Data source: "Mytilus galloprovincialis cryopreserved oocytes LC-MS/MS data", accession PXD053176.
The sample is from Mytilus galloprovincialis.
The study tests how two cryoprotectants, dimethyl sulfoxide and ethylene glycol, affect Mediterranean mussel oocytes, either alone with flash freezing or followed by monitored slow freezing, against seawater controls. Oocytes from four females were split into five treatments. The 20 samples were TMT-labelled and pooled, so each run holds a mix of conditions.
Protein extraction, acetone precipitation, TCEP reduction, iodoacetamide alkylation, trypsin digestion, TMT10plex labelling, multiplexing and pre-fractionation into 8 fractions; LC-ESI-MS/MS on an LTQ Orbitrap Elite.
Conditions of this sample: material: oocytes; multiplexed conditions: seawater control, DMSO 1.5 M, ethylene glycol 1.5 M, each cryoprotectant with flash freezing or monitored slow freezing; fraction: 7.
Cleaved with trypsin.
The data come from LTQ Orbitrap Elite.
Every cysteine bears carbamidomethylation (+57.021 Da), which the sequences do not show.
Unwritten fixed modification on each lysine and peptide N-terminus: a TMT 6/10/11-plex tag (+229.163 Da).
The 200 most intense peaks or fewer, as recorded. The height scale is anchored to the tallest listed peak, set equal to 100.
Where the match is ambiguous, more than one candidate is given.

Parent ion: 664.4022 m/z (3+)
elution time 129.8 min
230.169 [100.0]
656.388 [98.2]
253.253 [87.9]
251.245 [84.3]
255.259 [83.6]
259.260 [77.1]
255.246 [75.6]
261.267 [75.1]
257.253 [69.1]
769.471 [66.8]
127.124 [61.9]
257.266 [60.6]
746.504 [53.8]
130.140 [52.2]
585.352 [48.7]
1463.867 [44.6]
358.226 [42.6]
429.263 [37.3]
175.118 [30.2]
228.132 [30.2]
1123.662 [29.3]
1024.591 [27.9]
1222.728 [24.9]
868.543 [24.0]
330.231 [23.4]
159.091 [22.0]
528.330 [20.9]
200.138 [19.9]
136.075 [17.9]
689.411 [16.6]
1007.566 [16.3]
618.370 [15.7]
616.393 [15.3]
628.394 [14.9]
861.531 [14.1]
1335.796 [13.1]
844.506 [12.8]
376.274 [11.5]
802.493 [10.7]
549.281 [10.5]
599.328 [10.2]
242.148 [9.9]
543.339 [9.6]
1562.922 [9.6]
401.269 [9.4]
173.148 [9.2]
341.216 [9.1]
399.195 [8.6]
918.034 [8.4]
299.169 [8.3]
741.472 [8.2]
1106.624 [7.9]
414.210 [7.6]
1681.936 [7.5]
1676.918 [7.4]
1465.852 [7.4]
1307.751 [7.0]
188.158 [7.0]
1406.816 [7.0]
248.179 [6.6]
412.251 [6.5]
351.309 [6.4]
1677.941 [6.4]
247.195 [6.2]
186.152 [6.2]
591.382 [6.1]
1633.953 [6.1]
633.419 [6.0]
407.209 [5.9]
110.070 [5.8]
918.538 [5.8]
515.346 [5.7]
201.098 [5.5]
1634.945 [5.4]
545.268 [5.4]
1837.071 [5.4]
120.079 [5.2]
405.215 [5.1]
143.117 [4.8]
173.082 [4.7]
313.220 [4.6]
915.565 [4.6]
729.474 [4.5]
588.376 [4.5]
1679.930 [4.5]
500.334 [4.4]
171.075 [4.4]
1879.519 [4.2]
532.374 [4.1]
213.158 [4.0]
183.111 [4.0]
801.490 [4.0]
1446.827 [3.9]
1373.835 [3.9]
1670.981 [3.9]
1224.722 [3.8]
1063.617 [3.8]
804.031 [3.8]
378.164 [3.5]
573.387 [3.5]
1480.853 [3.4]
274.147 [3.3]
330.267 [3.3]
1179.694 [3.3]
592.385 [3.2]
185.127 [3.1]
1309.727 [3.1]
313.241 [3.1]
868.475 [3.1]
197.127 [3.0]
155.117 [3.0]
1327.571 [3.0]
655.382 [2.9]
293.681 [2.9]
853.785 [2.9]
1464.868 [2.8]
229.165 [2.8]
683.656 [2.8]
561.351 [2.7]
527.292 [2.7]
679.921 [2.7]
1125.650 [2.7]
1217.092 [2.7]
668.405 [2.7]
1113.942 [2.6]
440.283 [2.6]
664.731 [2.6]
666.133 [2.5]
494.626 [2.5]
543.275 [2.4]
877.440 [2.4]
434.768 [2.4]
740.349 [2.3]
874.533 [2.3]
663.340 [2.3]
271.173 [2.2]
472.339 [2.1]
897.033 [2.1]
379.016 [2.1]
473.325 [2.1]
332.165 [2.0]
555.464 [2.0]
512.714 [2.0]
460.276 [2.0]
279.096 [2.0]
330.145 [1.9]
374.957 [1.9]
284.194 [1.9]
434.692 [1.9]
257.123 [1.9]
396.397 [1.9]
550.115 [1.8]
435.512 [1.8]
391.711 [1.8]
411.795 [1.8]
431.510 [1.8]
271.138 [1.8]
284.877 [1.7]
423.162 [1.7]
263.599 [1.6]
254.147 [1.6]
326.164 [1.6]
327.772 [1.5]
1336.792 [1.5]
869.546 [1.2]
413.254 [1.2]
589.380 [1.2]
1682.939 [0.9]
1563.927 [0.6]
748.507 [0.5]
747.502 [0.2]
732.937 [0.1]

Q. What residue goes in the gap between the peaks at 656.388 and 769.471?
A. Subtraction gives 113.083, which matches the residue mass of leucine or isoleucine (L/I) (113.084).

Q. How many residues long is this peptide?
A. It contains 14 residues.

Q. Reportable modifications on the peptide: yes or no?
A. None to report.

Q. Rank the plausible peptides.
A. QAVGALVVYDITKR (99%)

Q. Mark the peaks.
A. 175.118 [y1], 532.374 [y2], 633.419 [y3], 746.504 [y4], 861.531 [y5], 1024.591 [y6], 1123.662 [y7], 1222.728 [y8], 668.405 [y9(2+)], 1463.867 [y11], 1562.922 [y12], 358.226 [b1], 429.263 [b2], 528.330 [b3], 585.352 [b4], 656.388 [b5], 769.471 [b6], 868.543 [b7], 515.346 [y2-NH3], 616.393 [y3-NH3], 729.474 [y4-NH3], 844.506 [y5-NH3], 1007.566 [y6-NH3], 1106.624 [y7-NH3], 330.231 [a1], 401.269 [a2], 500.334 [a3], 628.394 [a5], 741.472 [a6], 228.132 [int(AVG)], 242.148 [int(GAL)], 284.194 [int(ALV)], 299.169 [int(AVGA)], 341.216 [int(VGAL)], 378.164 [int(VYD)], 136.075 [Y immonium], 230.169 [cleaved tag], 127.124 [tag reporter], 130.140 [tag reporter], 747.502 [y4 iso1], 869.546 [b7 iso1], 1464.868 [y11 iso1], 1563.927 [y12 iso1]

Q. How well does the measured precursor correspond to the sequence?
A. m/z calculated: 664.4066. Resulting error: -6.7 ppm.

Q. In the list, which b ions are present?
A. b1, b2, b3, b4, b5, b6 and b7.

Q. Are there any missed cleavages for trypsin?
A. 1, on the C-terminal side of K13.